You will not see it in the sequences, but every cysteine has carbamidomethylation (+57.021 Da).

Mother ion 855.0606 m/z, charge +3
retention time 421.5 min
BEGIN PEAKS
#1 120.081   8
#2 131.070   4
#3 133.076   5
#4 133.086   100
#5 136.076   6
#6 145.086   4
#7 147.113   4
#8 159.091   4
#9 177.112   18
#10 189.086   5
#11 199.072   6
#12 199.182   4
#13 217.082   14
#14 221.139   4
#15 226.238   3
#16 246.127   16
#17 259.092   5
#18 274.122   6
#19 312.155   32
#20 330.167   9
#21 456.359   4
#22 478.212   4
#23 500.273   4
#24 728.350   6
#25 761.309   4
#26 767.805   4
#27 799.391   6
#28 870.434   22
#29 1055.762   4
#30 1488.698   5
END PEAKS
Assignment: DTLIQDMEEWMTSIAATDDHLK
Assignment confidence: 0.90
Modified residues: none | Formula: C109H171N27O40S2 | Theoretical neutral mass: 2562.1618 Da | Mass error: -0.7 ppm | Bond coverage: 7 of 21 | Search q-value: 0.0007 | Protein match: RNA-polymerase II-associated protein 3-like C-terminal domain-containing protein (TRIADDRAFT_61052, B3S9W8) | Location: 87-108 | Neutral mass: 2562.160 Da
Marked peaks:
| m/z | ion |
|---|---|
| 147.113 | y1 |
| 159.091 | immonium W |
| 189.086 | a2 |
| 199.072 | b2-H2O |
| 217.082 | b2 |
| 312.155 | b3-H2O |
| 330.167 | b3 |
| 728.350 | y6 |
| 799.391 | y7 |
| 870.434 | y8 |
| 1488.698 | y13 |

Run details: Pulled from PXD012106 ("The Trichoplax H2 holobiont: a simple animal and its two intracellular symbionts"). Taxon: Trichoplax sp. H2. Recorded for this sample: material: whole animals. Proteins were proteolysed with trypsin. Which instrument and fragmentation? Q Exactive and HCD.